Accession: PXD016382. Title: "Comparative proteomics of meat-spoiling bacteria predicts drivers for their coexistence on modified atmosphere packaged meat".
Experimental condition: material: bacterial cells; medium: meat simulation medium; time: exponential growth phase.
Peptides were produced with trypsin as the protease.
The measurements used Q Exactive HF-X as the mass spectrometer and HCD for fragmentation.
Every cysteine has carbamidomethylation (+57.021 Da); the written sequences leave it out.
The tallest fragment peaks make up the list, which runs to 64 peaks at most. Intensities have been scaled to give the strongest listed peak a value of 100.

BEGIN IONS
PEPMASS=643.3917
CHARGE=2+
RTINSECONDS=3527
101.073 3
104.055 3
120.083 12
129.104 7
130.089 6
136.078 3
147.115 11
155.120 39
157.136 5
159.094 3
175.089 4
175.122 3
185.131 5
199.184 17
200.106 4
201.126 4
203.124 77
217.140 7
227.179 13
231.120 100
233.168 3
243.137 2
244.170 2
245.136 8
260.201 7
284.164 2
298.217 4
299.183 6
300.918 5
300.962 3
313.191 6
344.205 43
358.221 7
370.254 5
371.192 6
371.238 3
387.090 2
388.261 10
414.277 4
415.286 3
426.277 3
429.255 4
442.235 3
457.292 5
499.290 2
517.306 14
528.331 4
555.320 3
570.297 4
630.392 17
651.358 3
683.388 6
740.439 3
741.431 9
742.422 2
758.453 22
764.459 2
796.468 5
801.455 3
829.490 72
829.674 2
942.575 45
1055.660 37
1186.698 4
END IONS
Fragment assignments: [(147.115, "y1 +K"), (260.201, "y2 +I"), (388.261, "y3 +Q"), (517.306, "y4 +E"), (630.392, "y5 +L"), (758.453, "y6 +Q"), (829.490, "y7 +A"), (942.575, "y8 +L"), (1055.660, "y9 +L"), (1186.698, "y10 +M"), (231.120, "b2 +VM"), (344.205, "b3 +L"), (457.292, "b4 +L"), (528.331, "b5 +A"), (129.104, "y1-H2O"), (130.089, "y1-NH3"), (371.238, "y3-NH3"), (499.290, "y4-H2O"), (740.439, "y6-H2O"), (741.431, "y6-NH3"), (203.124, "a2"), (157.136, "internal LA-CO"), (185.131, "internal LA"), (199.184, "internal LL-CO"), (200.106, "internal AQ"), (217.140, "internal ML-CO"), (227.179, "internal LL"), (243.137, "internal LE"), (245.136, "internal ML"), (298.217, "internal LLA"), (313.191, "internal LAQ"), (358.221, "internal MLL"), (426.277, "internal LLAQ"), (442.235, "internal AQLE"), (101.073, "imm(Q)"), (104.055, "imm(M)")]
Best candidate: VMLLAQLEQIK, probability 99%
Modified residues: none
Molecular formula: C58H104N14O16S
Mass error: +16.6 ppm
Bonds covered: 10 of 10
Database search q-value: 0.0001
Observed mass: 1284.769 Da